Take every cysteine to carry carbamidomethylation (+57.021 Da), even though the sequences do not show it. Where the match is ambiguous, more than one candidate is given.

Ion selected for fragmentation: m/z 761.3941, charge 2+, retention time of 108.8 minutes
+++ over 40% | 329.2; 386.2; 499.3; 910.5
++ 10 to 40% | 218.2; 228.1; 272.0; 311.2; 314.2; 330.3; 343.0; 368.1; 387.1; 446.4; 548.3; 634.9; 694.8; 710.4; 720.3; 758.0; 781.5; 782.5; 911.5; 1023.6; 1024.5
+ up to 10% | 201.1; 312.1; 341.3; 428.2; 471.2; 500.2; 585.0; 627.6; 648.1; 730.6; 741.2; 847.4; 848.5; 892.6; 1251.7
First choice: (+43.01)-DLGGLIEAYTEVAK (85%)
PTMs: carbamylation on the N-terminus | Theoretical neutral mass: 1520.7722 Da | Precursor mass error: +0.9 ppm | Share of listed intensity explained: 62% | Bond coverage: 8 of 13 | Organism: Methylorubrum extorquens | Order not fixed by the main ion series: D1-G3, Y9-T10, E11-V12, A13-K14
Explained peaks: 201.1 = y2-17; 218.2 = y2; 311.2 = b3-18; 329.2 = b3; 368.1 = b4-18; 386.2 = b4; 387.1 = b4 iso1; 428.2 = y4-18; 446.4 = y4; 499.3 = b5; 500.2 = b5 iso1; 710.4 = y6; 781.5 = y7; 892.6 = y8-18; 910.5 = y8; 1023.6 = y9; 1024.5 = y9 iso1

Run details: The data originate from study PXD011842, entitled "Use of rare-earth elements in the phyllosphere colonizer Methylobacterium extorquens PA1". The sample material stems from Methylorubrum extorquens PA1. Recorded for this sample: strain: PA1; material: bacterial cells. Protease: trypsin. The instrument in this experiment was Orbitrap Fusion; ions were fragmented by HCD. MS2 resolution: low (0.5 m/z tolerance).